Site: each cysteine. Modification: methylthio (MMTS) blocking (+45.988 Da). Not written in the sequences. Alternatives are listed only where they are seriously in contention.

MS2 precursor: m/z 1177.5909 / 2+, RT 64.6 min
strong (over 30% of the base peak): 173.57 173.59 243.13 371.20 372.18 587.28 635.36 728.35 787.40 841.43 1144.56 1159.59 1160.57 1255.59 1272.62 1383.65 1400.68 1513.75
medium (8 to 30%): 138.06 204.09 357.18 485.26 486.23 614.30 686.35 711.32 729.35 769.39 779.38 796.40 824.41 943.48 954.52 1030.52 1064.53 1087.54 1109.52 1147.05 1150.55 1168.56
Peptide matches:
1. IEELENLLQQGGSGVTVTDHSK (high)
Modifications: none | Calculated monoisotopic mass: 2353.1761 Da | Cleavages seen: 17 of 21 | Organism: Mus musculus | Precursor neutral mass: 2353.167 Da | Residues whose order the peaks leave open: I1-E2, G14-V15, H20-K22
Fragment assignments:
mz,ion
1144.56,y12
841.43,b7
587.28,y5
1383.65,y14-NH3
372.18,b3
1513.75,y15
787.40,y7
728.35,b6
1255.59,y13-NH3
1400.68,y14
371.20,y3
243.13,b2
1272.62,y13
1087.54,y11
824.41,b7-NH3
357.18,internal LEN
711.32,b6-NH3
954.52,b8
486.23,y4
943.48,y9
686.35,y6
614.30,b5
1030.52,y10
769.39,y7-H2O
485.26,b4

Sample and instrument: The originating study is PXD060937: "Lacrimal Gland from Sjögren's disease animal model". This one is from Mus musculus. Sample conditions: material: lacrimal gland; strain: BALB/c; health: healthy control; time: 38 weeks of age; extract: urea lysate, S-Trap tryptic digest. Protease: trypsin. Instrument = Orbitrap Fusion ETD; fragmentation = HCD.